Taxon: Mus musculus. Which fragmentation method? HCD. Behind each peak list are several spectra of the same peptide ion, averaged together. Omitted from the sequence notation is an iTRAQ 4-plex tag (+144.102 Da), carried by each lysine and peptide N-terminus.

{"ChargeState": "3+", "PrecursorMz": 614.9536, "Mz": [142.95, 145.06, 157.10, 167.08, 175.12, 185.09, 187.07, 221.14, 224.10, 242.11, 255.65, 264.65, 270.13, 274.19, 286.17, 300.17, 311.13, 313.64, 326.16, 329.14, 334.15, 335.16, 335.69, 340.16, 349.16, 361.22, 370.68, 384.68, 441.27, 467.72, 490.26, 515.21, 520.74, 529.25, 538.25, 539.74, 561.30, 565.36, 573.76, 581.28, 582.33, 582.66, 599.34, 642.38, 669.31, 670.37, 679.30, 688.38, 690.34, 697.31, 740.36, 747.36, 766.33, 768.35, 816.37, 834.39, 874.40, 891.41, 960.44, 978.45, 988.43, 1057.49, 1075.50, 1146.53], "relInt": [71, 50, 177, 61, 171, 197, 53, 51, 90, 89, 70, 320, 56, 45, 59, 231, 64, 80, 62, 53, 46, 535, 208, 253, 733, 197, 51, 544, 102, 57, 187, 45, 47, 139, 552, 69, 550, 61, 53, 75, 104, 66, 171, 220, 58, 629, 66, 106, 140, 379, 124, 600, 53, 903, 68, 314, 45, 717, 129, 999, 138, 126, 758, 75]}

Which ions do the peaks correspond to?
175.12 [y1 +R]; 274.19 [y2 +V]; 361.22 [y3 +S]; 490.26 [y4 +E]; 561.30 [y5 +A]; 690.34 [y6 +E]; 747.36 [y7 +G]; 834.39 [y8 +S]; 891.41 [y9 +G]; 978.45 [y10 +S]; 1075.50 [y11 +P]; 538.25 [y11++]; 1146.53 [y12 +A]; 270.13 [b3++ +RAS(+79.97)]; 313.64 [b4++ +S]; 697.31 [b5 +A]; 349.16 [b5++]; 768.35 [b6 +A]; 384.68 [b6++]; 960.44 [y10-H2O]; 1057.49 [y11-H2O]; 529.25 [y11-H2O++]; 441.27 [b3-H3PO4]; 221.14 [b3-H3PO4++]; 264.65 [b4-H3PO4++]; 599.34 [b5-H3PO4]; 679.30 [b5-H2O]; 300.17 [b5-H3PO4++]; 340.16 [b5-H2O++]; 670.37 [b6-H3PO4]; 335.69 [b6-H3PO4++]; 467.72 [b8-H2O++]; 539.74 [b10-H2O++]; 740.36 [a6]; 145.06 [int. SG]; 157.10 [int. PS-CO]; 167.08 [int. PS-H2O]; 185.09 [int. PS]; 187.07 [int. GE]; 224.10 [int. PSG-H2O]; 242.11 [int. PSG]; 329.14 [int. PSGS]; 515.21 [int. PSGSGE]

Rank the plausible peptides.
RAS(+79.97)SAAPSGSGEAESVR, almost certain, 98%